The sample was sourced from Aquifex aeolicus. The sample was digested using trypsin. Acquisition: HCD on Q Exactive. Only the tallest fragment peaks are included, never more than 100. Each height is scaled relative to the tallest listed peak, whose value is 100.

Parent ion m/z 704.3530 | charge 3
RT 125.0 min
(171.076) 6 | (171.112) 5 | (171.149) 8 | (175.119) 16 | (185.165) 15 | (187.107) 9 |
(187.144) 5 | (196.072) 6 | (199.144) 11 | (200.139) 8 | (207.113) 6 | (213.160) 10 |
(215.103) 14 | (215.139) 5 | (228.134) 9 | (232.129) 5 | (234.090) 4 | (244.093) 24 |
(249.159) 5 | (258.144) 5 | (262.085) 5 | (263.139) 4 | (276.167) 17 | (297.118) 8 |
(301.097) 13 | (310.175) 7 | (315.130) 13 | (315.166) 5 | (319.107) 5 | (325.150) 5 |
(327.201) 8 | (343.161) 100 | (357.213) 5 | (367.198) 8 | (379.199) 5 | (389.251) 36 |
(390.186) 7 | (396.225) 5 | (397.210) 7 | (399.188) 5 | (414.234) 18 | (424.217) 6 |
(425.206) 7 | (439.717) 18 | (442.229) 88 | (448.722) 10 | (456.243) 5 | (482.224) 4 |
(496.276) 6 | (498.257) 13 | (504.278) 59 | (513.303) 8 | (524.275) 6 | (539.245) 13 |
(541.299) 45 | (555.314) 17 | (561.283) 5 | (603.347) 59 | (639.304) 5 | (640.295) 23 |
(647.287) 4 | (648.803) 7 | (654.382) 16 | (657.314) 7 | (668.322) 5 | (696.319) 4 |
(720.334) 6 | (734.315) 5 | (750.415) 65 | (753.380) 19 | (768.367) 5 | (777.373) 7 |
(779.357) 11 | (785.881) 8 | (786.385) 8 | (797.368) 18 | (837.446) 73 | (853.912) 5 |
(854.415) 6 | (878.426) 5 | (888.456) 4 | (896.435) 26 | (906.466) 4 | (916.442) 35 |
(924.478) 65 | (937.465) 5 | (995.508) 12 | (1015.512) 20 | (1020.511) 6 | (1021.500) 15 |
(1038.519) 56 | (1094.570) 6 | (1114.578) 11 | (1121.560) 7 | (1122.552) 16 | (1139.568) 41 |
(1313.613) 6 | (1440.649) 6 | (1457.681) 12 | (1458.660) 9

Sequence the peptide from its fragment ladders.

Neutral precursor mass: 2110.037 Da, from m/z 704.3530 at charge 3+.

y ladder, read from the C-terminal end, beginning with water plus a proton (19.018):
y1 175.119: +156.101 = R
y2 276.167: +101.048 = T
y3 389.251: +113.084 = L/I
y4 504.278: +115.027 = D
y5 603.347: +99.069 = V
y6 750.415: +147.068 = F
y7 837.446: +87.031 = S
y8 924.478: +87.032 = S
y9 1038.519: +114.041 = N
y10 1139.568: +101.049 = T
y 1313.613: +174.045 = maybe S + S
y 1457.681: +144.068 = possibly G + S
Mass difference, last y ion to MH+: 653.36 = an unresolved gap

From the N-terminus, the b series, with one proton (1.007) as its origin:
b2 215.103: +214.096 = possibly D + V
b3 343.161: +128.058 = Q
b4 442.229: +99.068 = V
b5 541.299: +99.070 = V
b6 654.382: +113.083 = L/I

The steps fix [214.096]QVVL[144.068][174.045]TNSSFVDLTR, where a mass stands for residues that they leave open. L = Leu or Ile.

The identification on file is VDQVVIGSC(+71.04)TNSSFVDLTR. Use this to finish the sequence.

VD weighs 214.095, for the gap of 214.096.
GS weighs 144.053, for the gap of 144.068.
C(+71.04) weighs 174.046, for the gap of 174.045.
Its calculated mass is 2110.036 Da, and the precursor gives 2110.037.

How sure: probable
Fragment assignments: 175.119 y_1; 276.167 y_2; 389.251 y_3; 504.278 y_4; 603.347 y_5; 750.415 y_6; 837.446 y_7; 924.478 y_8; 1038.519 y_9; 1139.568 y_10; 1313.613 y_11; 657.314 y_11 2+; 1457.681 y_13; 785.881 y_14 2+; 215.103 b_2; 343.161 b_3; 442.229 b_4; 541.299 b_5; 654.382 b_6; 367.198 y_6-NH3 2+; 906.466 y_8-H2O; 1020.511 y_9-H2O; 1021.500 y_9-NH3; 1121.560 y_10-H2O; 1122.552 y_10-NH3; 561.283 y_10-H2O 2+; 648.803 y_11-NH3 2+; 1440.649 y_13-NH3; 720.334 y_13-H2O 2+; 777.373 y_14-NH3 2+; 325.150 b_3-H2O; 424.217 b_4-H2O; 425.206 b_4-NH3; 524.275 b_5-NH3; 187.107 a_2; 315.166 a_3; 414.234 a_4; 513.303 a_5; 171.112 internal-IG; 171.149 internal-VV-CO; 185.165 internal-VI-CO; 187.144 internal-LT-CO; 199.144 internal-VV; 200.139 internal-QV-CO; 213.160 internal-VI; 215.139 internal-LT; 228.134 internal-QV; 234.090 internal-SC(+71.04)-CO; 244.093 internal-DQ; 258.144 internal-IGS; 262.085 internal-SC(+71.04); 301.097 internal-GSC(+71.04)-H2O; 319.107 internal-GSC(+71.04); 327.201 internal-QVV; 357.213 internal-VIGS; 786.385 y_14 2+ isotope